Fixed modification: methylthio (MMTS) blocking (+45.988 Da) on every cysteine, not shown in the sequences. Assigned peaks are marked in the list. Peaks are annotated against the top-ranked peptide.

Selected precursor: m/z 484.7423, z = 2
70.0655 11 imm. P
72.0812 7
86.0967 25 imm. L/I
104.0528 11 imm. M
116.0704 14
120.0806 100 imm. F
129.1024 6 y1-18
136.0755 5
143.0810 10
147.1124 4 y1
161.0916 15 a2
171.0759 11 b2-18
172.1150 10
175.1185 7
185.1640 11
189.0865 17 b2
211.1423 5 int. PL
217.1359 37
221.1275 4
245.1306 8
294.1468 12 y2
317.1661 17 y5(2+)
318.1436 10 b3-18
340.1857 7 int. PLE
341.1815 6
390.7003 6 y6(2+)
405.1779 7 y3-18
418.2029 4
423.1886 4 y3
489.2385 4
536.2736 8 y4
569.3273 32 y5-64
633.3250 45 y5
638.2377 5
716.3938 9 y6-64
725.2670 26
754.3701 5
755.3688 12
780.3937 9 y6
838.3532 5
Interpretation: STFPLEM[+15.9949]K (99%)
Modifications: oxidation on M7 | Calculated monoisotopic mass: 967.4685 Da | Bond coverage: 6 of 7 | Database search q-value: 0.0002 | Source protein: Protein LDB19 (LDB19, Q12502) | Species: Saccharomyces cerevisiae | Measured neutral mass: 967.470 Da

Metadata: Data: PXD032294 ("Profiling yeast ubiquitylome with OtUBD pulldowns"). Species sampled: Saccharomyces cerevisiae. Experimental condition: material: whole cell lysate, affinity pulldown eluate; medium: YPD; time: mid-exponential phase. Digestion enzyme: trypsin. Run on Q Exactive.